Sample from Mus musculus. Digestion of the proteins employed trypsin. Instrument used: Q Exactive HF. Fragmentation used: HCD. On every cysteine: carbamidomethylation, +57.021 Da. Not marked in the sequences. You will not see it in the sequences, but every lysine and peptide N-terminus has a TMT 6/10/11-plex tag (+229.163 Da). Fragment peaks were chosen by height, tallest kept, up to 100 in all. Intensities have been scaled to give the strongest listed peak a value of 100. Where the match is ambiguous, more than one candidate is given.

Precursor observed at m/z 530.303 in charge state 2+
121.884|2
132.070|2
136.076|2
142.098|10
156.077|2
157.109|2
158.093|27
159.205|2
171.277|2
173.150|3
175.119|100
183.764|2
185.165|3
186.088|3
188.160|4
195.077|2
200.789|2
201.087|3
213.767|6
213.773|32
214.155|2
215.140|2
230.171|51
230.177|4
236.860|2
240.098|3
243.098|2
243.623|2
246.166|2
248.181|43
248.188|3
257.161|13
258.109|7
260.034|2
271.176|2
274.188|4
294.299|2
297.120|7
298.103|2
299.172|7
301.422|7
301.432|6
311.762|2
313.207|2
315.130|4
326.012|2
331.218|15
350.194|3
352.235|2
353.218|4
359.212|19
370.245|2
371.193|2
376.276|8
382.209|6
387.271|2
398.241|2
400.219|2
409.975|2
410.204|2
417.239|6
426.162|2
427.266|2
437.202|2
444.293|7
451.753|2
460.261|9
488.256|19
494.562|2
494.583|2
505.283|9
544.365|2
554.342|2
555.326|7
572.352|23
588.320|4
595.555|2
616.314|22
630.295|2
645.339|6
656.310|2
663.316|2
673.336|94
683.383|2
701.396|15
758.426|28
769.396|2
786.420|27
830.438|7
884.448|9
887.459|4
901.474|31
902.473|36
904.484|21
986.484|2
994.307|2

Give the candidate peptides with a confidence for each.
1) EEQGLVR - near certain

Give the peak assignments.
175.12 → y1 +R
274.19 → y2 +V
387.27 → y3 +L
444.29 → y4 +G
572.35 → y5 +Q
701.40 → y6 +E
359.21 → b1 +E
488.26 → b2 +E
616.31 → b3 +Q
673.34 → b4 +G
786.42 → b5 +L
157.11 → y1-H2O
158.09 → y1-NH3
257.16 → y2-NH3
370.25 → y3-NH3
427.27 → y4-NH3
555.33 → y5-NH3
683.38 → y6-H2O
656.31 → b4-NH3
769.40 → b5-NH3
331.22 → a1
460.26 → a2
588.32 → a3
645.34 → a4
758.43 → a5
186.09 → internal QG
240.10 → internal EQ-H2O
258.11 → internal EQ
297.12 → internal EQG-H2O
299.17 → internal QGL
315.13 → internal EQG
398.24 → internal QGLV
230.17 → whole tag

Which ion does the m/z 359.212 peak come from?
Peak at m/z 359.212, assigned b1: the first residue (E), charge 1+.

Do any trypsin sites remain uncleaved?
Missed sites: 0.